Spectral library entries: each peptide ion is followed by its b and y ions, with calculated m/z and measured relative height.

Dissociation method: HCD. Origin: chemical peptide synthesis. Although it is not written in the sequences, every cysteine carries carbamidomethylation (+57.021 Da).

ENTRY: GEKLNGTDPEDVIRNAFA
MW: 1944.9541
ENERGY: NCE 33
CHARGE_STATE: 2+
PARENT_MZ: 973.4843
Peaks
428.250 (28) [b4]
542.293 (15) [b5]
578.305 (8) [y5]
691.389 (9) [y6]
790.457 (16) [y7]
815.389 (16) [b8]
880.452 (14) [y16++]
905.484 (9) [y8]
1131.579 (100) [y10]
1246.606 (11) [y11]
1404.675 (17) [y13]
1518.718 (22) [y14]
$$$$

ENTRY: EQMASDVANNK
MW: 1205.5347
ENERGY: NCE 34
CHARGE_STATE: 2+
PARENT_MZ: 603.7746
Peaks
147.113 (82) [y1]
258.108 (83) [b2]
261.156 (39) [y2]
375.199 (61) [y3]
446.236 (84) [y4]
545.304 (41) [y5]
660.331 (20) [y6]
747.363 (95) [y7]
818.400 (100) [y8]
949.441 (89) [y9]
$$$$

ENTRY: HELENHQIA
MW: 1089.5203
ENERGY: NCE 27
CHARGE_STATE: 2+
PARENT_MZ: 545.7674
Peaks
203.139 (3) [y2]
267.109 (11) [b2]
331.198 (3) [y3]
380.193 (1) [b3]
380.672 (7) [b6++]
444.702 (100) [b7++]
468.257 (2) [y4]
501.244 (41) [b8++]
509.235 (3) [b4]
582.299 (2) [y5]
623.278 (4) [b5]
711.342 (1) [y6]
760.337 (14) [b6]
824.426 (7) [y7]
888.396 (4) [b7]
953.469 (6) [y8]
$$$$

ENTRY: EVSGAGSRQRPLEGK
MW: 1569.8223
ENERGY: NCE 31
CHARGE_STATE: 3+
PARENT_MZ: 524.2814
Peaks
147.113 (3) [y1]
204.134 (10) [y2]
229.118 (5) [b2]
543.314 (2) [y5]
564.318 (5) [y10++]
599.836 (3) [y11++]
619.834 (3) [b12++]
628.347 (14) [y12++]
671.863 (100) [y13++]
684.355 (8) [b13++]
712.866 (8) [b14++]
721.397 (6) [y14++]
$$$$

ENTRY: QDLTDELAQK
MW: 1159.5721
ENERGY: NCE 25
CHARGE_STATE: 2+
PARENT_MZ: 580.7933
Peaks
147.113 (31) [y1]
244.093 (51) [b2]
275.171 (24) [y2]
346.208 (47) [y3]
357.177 (29) [b3]
402.709 (23) [y7++]
458.225 (5) [b4]
459.251 (14) [y8++]
459.293 (34) [y4]
516.764 (1) [y9++]
573.251 (3) [b5]
588.335 (50) [y5]
702.294 (2) [b6]
703.362 (93) [y6]
804.410 (100) [y7]
815.378 (2) [b7]
886.415 (3) [b8]
917.494 (45) [y8]
1014.474 (2) [b9]
1032.521 (16) [y9]
$$$$

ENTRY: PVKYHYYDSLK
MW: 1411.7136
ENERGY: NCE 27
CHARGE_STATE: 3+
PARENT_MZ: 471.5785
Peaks
147.113 (52) [y1]
197.128 (29) [b2]
260.197 (6) [y2]
313.176 (51) [b5++]
325.223 (3) [b3]
347.229 (35) [y3]
394.708 (39) [b6++]
462.256 (23) [y4]
463.224 (18) [y7++]
476.240 (8) [b7++]
488.287 (3) [b4]
533.753 (37) [b8++]
544.756 (23) [y8++]
577.269 (34) [b9++]
608.803 (100) [y9++]
625.319 (46) [y5]
633.811 (18) [b10++]
658.338 (76) [y10++]
788.383 (30) [y6]
925.441 (7) [y7]
1066.499 (1) [b8]
1088.505 (7) [y8]
1153.531 (5) [b9]
$$$$

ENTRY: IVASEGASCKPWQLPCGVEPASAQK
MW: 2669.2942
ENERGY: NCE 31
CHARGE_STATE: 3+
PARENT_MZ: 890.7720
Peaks
147.113 (4) [y1]
213.160 (69) [b2]
275.171 (6) [y2]
284.197 (22) [b3]
301.169 (2) [y6++]
346.208 (7) [y3]
371.229 (6) [b4]
433.241 (11) [y4]
500.271 (4) [b5]
523.750 (4) [y10++]
557.293 (3) [b6]
572.277 (61) [y11++]
601.330 (66) [y6]
628.330 (3) [b7]
628.819 (8) [y12++]
643.814 (1) [b12++]
707.843 (5) [b13++]
715.362 (2) [b8]
730.373 (18) [y7]
764.385 (3) [b14++]
829.441 (5) [y8]
834.414 (4) [y15++]
875.393 (2) [b9]
886.463 (23) [y9]
898.462 (5) [y16++]
978.477 (3) [y17++]
1021.993 (10) [y18++]
1046.494 (13) [y10]
1057.511 (4) [y19++]
1086.022 (15) [y20++]
1100.541 (1) [b11]
1143.546 (100) [y11]
1150.544 (7) [y21++]
1194.060 (12) [y22++]
1229.578 (25) [y23++]
1256.630 (12) [y12]
1279.112 (2) [y24++]
1286.620 (3) [b12]
1384.689 (3) [y13]
1414.678 (4) [b13]
1527.762 (5) [b14]
1570.768 (3) [y14]
1667.821 (12) [y15]
$$$$

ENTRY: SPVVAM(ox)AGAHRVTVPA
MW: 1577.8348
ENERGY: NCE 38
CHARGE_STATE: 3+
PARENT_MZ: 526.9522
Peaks
185.092 (24) [b2]
187.108 (100) [y2]
284.160 (22) [b3]
286.176 (2) [y3]
383.229 (6) [b4]
390.230 (1) [y7++]
454.266 (3) [b5]
489.778 (1) [y10++]
547.282 (4) [b11++]
563.295 (1) [y11++]
596.816 (2) [b12++]
598.814 (2) [y12++]
601.301 (1) [b6]
642.393 (2) [y6]
647.340 (3) [b13++]
648.348 (2) [y13++]
672.339 (1) [b7]
696.874 (1) [b14++]
697.882 (1) [y14++]
746.409 (1) [y15++]
779.452 (4) [y7]
850.489 (2) [y8]
907.511 (5) [y9]
978.548 (5) [y10]
1125.583 (1) [y11]
1196.620 (1) [y12]
$$$$

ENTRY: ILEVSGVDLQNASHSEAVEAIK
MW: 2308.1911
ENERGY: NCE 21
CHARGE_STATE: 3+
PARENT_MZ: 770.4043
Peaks
147.113 (2) [y1]
227.175 (56) [b2]
260.197 (1) [y2]
331.234 (2) [y3]
356.218 (43) [b3]
455.286 (20) [b4]
460.277 (1) [y4]
492.261 (1) [y9++]
535.777 (1) [y10++]
542.318 (9) [b5]
559.345 (1) [y5]
571.296 (1) [y11++]
599.340 (4) [b6]
628.318 (3) [y12++]
630.382 (1) [y6]
692.347 (5) [y13++]
698.408 (5) [b7]
748.889 (7) [y14++]
806.402 (29) [y15++]
813.435 (1) [b8]
846.457 (1) [y8]
855.936 (12) [y16++]
875.934 (1) [b17++]
884.447 (51) [y17++]
927.963 (100) [y18++]
977.497 (53) [y19++]
1042.019 (93) [y20++]
1070.548 (1) [y10]
1098.561 (10) [y21++]
1255.628 (1) [y12]
$$$$

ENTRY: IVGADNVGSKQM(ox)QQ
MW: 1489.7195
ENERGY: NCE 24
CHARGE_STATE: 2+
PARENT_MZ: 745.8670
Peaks
147.076 (21) [y1]
213.160 (27) [b2]
270.181 (14) [b3]
275.135 (14) [y2]
341.218 (9) [b4]
422.170 (11) [y3]
456.245 (17) [b5]
518.248 (3) [y9++]
550.229 (6) [y4]
570.288 (11) [b6]
575.761 (5) [y10++]
608.803 (4) [b12++]
611.280 (6) [y11++]
639.791 (58) [y12++]
669.357 (28) [b7]
672.832 (23) [b13++]
678.324 (14) [y5]
689.325 (22) [y13++]
726.378 (5) [b8]
765.356 (17) [y6]
813.410 (4) [b9]
822.377 (100) [y7]
921.446 (19) [y8]
941.505 (4) [b10]
1035.489 (18) [y9]
1069.564 (7) [b11]
1150.516 (18) [y10]
1216.599 (15) [b12]
1221.553 (3) [y11]
1278.574 (35) [y12]
1344.658 (7) [b13]
$$$$

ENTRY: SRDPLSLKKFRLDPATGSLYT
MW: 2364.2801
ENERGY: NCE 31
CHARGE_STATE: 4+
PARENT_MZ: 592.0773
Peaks
120.066 (75) [y1]
283.129 (37) [y2]
359.167 (10) [b3]
519.635 (54) [b13+++]
609.348 (14) [b16+++]
628.355 (30) [b17+++]
657.365 (100) [b18+++]
695.060 (50) [b19+++]
749.415 (19) [b20+++]
769.420 (9) [b7]
778.949 (34) [b13++]
862.994 (15) [b15++]
897.515 (13) [b8]
942.029 (10) [b17++]
985.545 (25) [b18++]
1042.087 (14) [b19++]
$$$$